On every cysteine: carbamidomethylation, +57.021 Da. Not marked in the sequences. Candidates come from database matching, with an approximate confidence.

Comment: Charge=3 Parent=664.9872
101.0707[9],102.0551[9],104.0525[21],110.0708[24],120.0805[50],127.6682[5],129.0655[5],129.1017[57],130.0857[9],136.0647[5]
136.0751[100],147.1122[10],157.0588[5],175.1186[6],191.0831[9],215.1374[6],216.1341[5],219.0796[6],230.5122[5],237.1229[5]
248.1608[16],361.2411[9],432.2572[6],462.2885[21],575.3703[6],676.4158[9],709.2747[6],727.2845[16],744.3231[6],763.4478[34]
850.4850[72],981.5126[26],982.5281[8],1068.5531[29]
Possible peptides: {"QDSKDSTYSMSSTLTLTK": "confident, 99%"}
Chemical formula: C82H137N21O34S | Share of listed intensity explained: 74% | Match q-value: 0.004 | Precursor neutral mass: 1991.940 Da
Assigned peaks: a1 = 101.0707 | immonium M = 104.0525 | y1-H2O = 129.1017 | y1-NH3 = 130.0857 | immonium Y = 136.0751 | y1 = 147.1122 | int(SM-CO) = 191.0831 | int(TL) = 215.1374 | int(SK) = 216.1341 | int(SM) = 219.0796 | y2 = 248.1608 | y3 = 361.2411 | y4 = 462.2885 | y5 = 575.3703 | y6 = 676.4158 | y7 = 763.4478 | y8 = 850.4850 | y9 = 981.5126 | y10 = 1068.5531

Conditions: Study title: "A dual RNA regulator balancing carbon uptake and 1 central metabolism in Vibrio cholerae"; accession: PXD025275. Taxon: Vibrio cholerae O1 biovar El Tor str. N16961. Co-immunoprecipitation proteomics to identify proteins binding the small protein VcdP in Vibrio cholerae. Wild-type cells carrying an empty vector control or a SPA-tagged VcdP over-expression plasmid were pulled down with anti-FLAG antibody, in three replicates each. The protease here was trypsin. How were the spectra acquired? On Q Exactive Plus, using HCD.